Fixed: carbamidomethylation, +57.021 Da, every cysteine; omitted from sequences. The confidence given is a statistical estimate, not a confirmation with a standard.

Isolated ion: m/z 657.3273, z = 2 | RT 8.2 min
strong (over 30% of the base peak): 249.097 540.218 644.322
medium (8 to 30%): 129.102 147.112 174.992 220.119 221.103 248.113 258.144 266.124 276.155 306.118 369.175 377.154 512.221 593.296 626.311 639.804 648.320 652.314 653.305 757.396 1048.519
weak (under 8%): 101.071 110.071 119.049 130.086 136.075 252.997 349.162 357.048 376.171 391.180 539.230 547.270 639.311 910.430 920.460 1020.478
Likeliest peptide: QHGAYLPGVDEK
Probability correct: 99%
PTMs: none
Bonds covered: 9 of 11
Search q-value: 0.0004
Protein match: Major vault protein alpha (mvpA, P34118)
Location: 199-210
Organism: Dictyostelium discoideum
Neutral mass: 1312.640 Da
Order not fixed by the main ion series: G3-A4, G8-V9
Ion assignments: 101.07 a1; 110.07 imm. H; 129.10 y1-H2O; 130.09 y1-NH3; 136.08 imm. Y; 147.11 y1; 248.11 b2-H2O; 249.10 b2-NH3; 258.14 y2-H2O; 266.12 b2; 276.16 y2; 306.12 b3-NH3; 369.18 internal PGVD; 376.17 b4-H2O; 377.15 b4-NH3; 391.18 y3; 539.23 b5-H2O; 540.22 b5-NH3; 547.27 y5; 593.30 y11++; 626.31 y6-H2O; 644.32 y6; 648.32 precursor-H2O++; 652.31 b6-H2O; 653.31 b6-NH3; 757.40 y7; 920.46 y8; 1020.48 b10-H2O; 1048.52 y10

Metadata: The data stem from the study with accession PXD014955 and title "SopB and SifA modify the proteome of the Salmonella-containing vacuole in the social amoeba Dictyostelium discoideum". The study covers Dictyostelium discoideum and Salmonella enterica subsp. enterica serovar Typhimurium str. 14028S. The study asks how the Salmonella Typhimurium effectors SopB and SifA remodel the Salmonella-containing vacuole in the amoeba Dictyostelium discoideum. Fractions enriched in the vacuoles were isolated from amoebae infected with wild-type, sopB or sifA bacteria and analysed by gel-fractionated shotgun proteomics. The digest was prepared with trypsin. Tandem mass spectra were obtained on Q Exactive by means of HCD fragmentation.